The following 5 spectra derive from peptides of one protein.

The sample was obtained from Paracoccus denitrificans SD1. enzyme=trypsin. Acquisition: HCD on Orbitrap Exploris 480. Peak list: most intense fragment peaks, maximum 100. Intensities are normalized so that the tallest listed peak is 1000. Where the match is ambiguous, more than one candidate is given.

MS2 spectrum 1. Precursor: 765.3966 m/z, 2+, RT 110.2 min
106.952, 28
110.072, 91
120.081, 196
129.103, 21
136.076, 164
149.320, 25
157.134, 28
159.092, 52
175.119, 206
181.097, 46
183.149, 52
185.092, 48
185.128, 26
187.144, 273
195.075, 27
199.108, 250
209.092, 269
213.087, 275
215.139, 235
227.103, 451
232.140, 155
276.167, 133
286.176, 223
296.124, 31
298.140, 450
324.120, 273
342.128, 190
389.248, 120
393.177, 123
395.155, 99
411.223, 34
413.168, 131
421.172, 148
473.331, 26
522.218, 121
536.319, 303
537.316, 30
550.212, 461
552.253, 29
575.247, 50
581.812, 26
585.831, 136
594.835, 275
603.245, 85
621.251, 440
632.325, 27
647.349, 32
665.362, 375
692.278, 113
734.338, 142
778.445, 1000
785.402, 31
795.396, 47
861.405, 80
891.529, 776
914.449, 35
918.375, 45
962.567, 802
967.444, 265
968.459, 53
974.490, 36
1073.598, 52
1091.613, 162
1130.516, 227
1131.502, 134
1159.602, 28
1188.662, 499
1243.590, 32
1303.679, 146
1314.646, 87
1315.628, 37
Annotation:
- imm. F, 120.08
- int. AL-CO, 157.13
- y1, 175.12
- int. PD-CO, 185.09
- int. AL, 185.13
- int. LT-CO, 187.14
- a2, 199.11
- b2-H2O, 209.09
- int. PD, 213.09
- int. LT, 215.14
- b2, 227.10
- y2, 276.17
- int. PEA, 298.14
- b3-H2O, 324.12
- b3, 342.13
- y3, 389.25
- int. PEAL, 411.22
- int. DPEA, 413.17
- b4-H2O, 421.17
- y4, 536.32
- b5-H2O, 550.21
- y10-H2O++, 585.83
- y10++, 594.84
- b6-H2O, 621.25
- y5-H2O, 647.35
- y5, 665.36
- b7-H2O, 734.34
- y6, 778.45
- y7, 891.53
- y8, 962.57
- y9-H2O, 1073.60
- y9, 1091.61
- y10, 1188.66
- y11, 1303.68
Match: EPDPEALLEFLTR
Confidence: 0.99

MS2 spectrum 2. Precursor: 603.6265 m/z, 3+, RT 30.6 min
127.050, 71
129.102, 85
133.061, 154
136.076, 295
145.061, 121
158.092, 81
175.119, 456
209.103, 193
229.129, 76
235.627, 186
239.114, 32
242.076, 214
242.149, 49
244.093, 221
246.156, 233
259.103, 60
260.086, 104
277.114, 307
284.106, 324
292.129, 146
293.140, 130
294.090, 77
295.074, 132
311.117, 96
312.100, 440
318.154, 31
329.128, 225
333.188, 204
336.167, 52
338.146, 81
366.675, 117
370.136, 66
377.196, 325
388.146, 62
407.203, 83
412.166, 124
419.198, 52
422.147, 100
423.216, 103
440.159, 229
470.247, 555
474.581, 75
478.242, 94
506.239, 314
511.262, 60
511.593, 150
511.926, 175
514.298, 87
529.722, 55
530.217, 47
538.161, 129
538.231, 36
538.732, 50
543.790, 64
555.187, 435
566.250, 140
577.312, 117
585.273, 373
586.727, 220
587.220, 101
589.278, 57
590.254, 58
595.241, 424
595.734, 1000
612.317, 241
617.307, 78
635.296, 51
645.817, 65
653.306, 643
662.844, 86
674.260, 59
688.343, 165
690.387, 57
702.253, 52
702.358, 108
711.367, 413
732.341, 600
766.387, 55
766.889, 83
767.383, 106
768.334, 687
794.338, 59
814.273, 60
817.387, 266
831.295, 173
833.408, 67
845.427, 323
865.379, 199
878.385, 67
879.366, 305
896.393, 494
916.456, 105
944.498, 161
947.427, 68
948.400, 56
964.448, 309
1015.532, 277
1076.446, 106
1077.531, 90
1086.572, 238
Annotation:
- b2-H2O, 127.05
- b2, 145.06
- y1-NH3, 158.09
- y1, 175.12
- y2-NH3, 229.13
- y4++, 235.63
- b3-H2O, 242.08
- int. AAV, 242.15
- y2, 246.16
- b3, 260.09
- y5++, 293.14
- int. PTH-H2O, 318.15
- y3, 333.19
- int. PTH, 336.17
- y6++, 366.68
- b4-H2O, 370.14
- b4, 388.15
- int. PTHA, 407.20
- y7++, 423.22
- y4, 470.25
- int. PTHAA, 478.24
- y10++, 543.79
- int. PTHAAV, 577.31
- y5, 585.27
- y11++, 612.32
- y12++, 662.84
- y13-H2O++, 702.36
- y13++, 711.37
- y6, 732.34
- y14-H2O++, 766.39
- y14-NH3++, 766.89
- b8, 794.34
- y7, 845.43
- b9, 865.38
- y8, 944.50
- b10-NH3, 947.43
- b10, 964.45
- y9, 1015.53
- b11, 1077.53
- y10, 1086.57
Match: GSDQPTHAAVIFDHSAR
Confidence: 0.99

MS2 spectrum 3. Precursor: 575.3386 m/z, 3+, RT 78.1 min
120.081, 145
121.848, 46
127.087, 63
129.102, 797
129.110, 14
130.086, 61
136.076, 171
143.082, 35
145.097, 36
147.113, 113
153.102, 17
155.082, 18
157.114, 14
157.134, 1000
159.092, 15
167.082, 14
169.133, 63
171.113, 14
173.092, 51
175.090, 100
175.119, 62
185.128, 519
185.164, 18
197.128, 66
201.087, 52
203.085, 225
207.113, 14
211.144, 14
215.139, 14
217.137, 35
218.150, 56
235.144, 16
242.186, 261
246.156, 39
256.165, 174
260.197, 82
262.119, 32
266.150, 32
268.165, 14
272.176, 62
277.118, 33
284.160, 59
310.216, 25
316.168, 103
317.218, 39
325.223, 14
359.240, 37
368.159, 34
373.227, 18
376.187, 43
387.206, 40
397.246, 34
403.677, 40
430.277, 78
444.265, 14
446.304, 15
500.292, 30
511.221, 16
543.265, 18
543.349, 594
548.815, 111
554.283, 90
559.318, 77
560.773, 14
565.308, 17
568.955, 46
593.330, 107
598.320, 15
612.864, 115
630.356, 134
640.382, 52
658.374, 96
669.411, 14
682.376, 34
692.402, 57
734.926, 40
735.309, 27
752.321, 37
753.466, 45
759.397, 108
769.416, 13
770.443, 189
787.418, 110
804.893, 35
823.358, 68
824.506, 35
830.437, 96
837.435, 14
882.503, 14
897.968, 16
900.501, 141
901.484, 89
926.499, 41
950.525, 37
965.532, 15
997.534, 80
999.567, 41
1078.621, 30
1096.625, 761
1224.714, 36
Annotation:
- y1-H2O, 129.10
- y1-NH3, 130.09
- y1, 147.11
- a2, 157.13
- int. PV-CO, 169.13
- int. AM-CO, 175.09
- b2, 185.13
- int. PV, 197.13
- int. AM, 203.09
- y4-NH3++, 215.14
- y2-H2O, 242.19
- b3, 256.17
- y2, 260.20
- int. PSV-H2O, 266.15
- y5++, 272.18
- int. PSV, 284.16
- int. LAM, 316.17
- int. KPV, 325.22
- int. MLK, 373.23
- b4, 387.21
- int. PSVL, 397.25
- int. AMLK, 444.27
- b5, 500.29
- y5, 543.35
- y10++, 548.82
- int. PVLED, 554.28
- y11++, 612.86
- y6, 658.37
- y12++, 669.41
- y13++, 734.93
- y7-H2O, 769.42
- y14++, 770.44
- y7, 787.42
- b8, 824.51
- y8, 900.50
- y9, 999.57
- y10-H2O, 1078.62
- y10, 1096.63
- y11, 1224.71
Match: ALAMLKPVLEDPSVLK
Confidence: 0.99

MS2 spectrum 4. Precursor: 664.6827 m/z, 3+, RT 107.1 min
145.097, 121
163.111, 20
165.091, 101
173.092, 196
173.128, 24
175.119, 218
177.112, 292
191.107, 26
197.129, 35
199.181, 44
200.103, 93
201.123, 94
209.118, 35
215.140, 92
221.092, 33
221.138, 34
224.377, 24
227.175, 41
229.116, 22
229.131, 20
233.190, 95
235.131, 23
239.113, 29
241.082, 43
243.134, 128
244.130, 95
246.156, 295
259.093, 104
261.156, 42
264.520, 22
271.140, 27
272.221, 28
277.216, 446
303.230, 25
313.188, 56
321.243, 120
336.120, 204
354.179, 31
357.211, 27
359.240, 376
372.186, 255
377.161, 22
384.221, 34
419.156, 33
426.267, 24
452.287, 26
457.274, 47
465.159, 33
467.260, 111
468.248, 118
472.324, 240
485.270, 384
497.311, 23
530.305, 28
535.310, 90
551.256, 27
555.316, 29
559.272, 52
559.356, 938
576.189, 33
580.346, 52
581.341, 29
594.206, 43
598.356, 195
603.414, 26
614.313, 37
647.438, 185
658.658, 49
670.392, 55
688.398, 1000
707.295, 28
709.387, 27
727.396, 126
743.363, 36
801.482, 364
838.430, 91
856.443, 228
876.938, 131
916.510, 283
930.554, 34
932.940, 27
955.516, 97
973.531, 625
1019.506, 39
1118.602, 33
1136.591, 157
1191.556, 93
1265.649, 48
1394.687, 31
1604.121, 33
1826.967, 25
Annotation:
- a2, 145.10
- b2, 173.09
- int. SL-CO, 173.13
- y1, 175.12
- int. LI-CO, 199.18
- int. AQ, 200.10
- int. SL, 201.12
- int. IE-CO, 215.14
- int. YG, 221.09
- int. LI, 227.18
- int. DL, 229.12
- y2-NH3, 229.13
- int. EE-H2O, 241.08
- int. IE, 243.13
- b3, 244.13
- y2, 246.16
- int. EE, 259.09
- int. AAQ, 271.14
- int. AQL, 313.19
- int. YGD, 336.12
- b4-H2O, 354.18
- y3, 359.24
- b4, 372.19
- a5, 457.27
- int. EYGD, 465.16
- b5-H2O, 467.26
- b5-NH3, 468.25
- y4, 472.32
- b5, 485.27
- y5, 559.36
- b6-H2O, 580.35
- b6, 598.36
- y6-H2O, 670.39
- y6, 688.40
- b7-H2O, 709.39
- b7, 727.40
- y7, 801.48
- b8-H2O, 838.43
- b8, 856.44
- y8, 916.51
- y9-H2O, 955.52
- y9, 973.53
- b9, 1019.51
- y10, 1136.59
- b11, 1191.56
- y11, 1265.65
- y12, 1394.69
Match: TAAQLIEEYGDLESLLAR
Confidence: 0.99

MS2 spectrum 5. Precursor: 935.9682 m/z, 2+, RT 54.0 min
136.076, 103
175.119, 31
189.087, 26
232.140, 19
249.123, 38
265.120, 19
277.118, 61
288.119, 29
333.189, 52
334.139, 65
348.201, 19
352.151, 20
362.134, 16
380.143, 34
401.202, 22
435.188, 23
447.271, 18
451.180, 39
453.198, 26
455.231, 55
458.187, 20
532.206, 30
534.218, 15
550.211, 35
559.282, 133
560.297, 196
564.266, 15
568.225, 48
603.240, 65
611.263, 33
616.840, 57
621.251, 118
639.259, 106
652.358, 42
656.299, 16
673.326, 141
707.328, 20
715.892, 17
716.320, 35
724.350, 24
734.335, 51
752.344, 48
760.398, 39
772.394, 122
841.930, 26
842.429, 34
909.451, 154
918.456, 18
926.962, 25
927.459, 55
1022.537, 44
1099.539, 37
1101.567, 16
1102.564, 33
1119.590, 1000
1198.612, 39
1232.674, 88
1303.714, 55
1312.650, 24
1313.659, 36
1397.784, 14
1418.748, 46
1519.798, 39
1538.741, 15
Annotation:
- imm. Y, 136.08
- y1, 175.12
- b2, 189.09
- y2, 232.14
- int. TY, 265.12
- int. TDA, 288.12
- y3, 333.19
- b3-H2O, 334.14
- int. PLH, 348.20
- b3, 352.15
- int. YTD-H2O, 362.13
- int. YTD, 380.14
- int. TDAL, 401.20
- b4-H2O, 435.19
- int. PLHV, 447.27
- int. YTDA, 451.18
- b4, 453.20
- y8++, 455.23
- b5-H2O, 550.21
- y5, 559.28
- y10++, 560.30
- b5, 568.23
- a6, 611.26
- y11++, 616.84
- b6-H2O, 621.25
- b6, 639.26
- y12++, 652.36
- y6-NH3, 656.30
- y6, 673.33
- a7, 724.35
- b7-H2O, 734.34
- b7, 752.34
- y14++, 760.40
- y7, 772.39
- y15++, 841.93
- y15++ 13C, 842.43
- y8, 909.45
- precursor-H2O++, 926.96
- precursor-NH3++, 927.46
- y9, 1022.54
- b10, 1099.54
- y10-NH3, 1102.56
- y10, 1119.59
- b11, 1198.61
- y11, 1232.67
- y12, 1303.71
- b12, 1312.65
- b12 13C, 1313.66
- y13, 1418.75
- y14, 1519.80
- b14, 1538.74
Match: STYTDALPLHVNPETGR
Confidence: 0.99

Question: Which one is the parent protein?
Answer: DNA polymerase I (polA, A1B356).

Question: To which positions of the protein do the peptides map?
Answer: GSDQPTHAAVIFDHSAR (58-74), TAAQLIEEYGDLESLLAR (207-224), EPDPEALLEFLTR (270-282), ALAMLKPVLEDPSVLK (413-428), STYTDALPLHVNPETGR (649-665).

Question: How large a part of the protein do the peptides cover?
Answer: They cover 81 of 940 residues (9%).